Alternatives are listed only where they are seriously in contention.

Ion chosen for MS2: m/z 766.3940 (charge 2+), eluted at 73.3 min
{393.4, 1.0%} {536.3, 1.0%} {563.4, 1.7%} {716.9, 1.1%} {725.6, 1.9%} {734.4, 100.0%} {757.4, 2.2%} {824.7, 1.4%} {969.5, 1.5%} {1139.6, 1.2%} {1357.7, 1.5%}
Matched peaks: 969.5 [y8], 1139.6 [y10 +GI], 563.4 [b3 +(tmt)-YGI], 1357.7 [b10], 757.4 [prec-H2O^2]
Rank 1: (tmt)-YGIGFTNM(ox)VER
Confidence: 0.90
Mods: a TMT 6/10/11-plex tag on the N-terminus and oxidation on M8; Chemical formula: C65[13C]4H107N16[15N]O20S; Mass error: +2.0 ppm; Matched intensity: 7%; Bond coverage: 3 of 10; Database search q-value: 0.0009; Precursor neutral mass: 1530.773 Da; Order taken from the database: G2-I3, G4-E10

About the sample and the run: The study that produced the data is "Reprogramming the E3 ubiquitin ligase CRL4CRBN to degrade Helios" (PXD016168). Taxon: Homo sapiens. Experimental condition: run type: fraction series; strain: Jurkat; material: cells; health: T-cell acute lymphoblastic leukemia cell line; time: 4 hours; tmt channels: vehicle (DMSO) x3, ALV1 1 µM, ALV2 1 µM; fraction: 2. Enzyme: trypsin. Setup: Orbitrap Fusion Lumos, CID. Expect fragment mass errors of up to 0.5 m/z.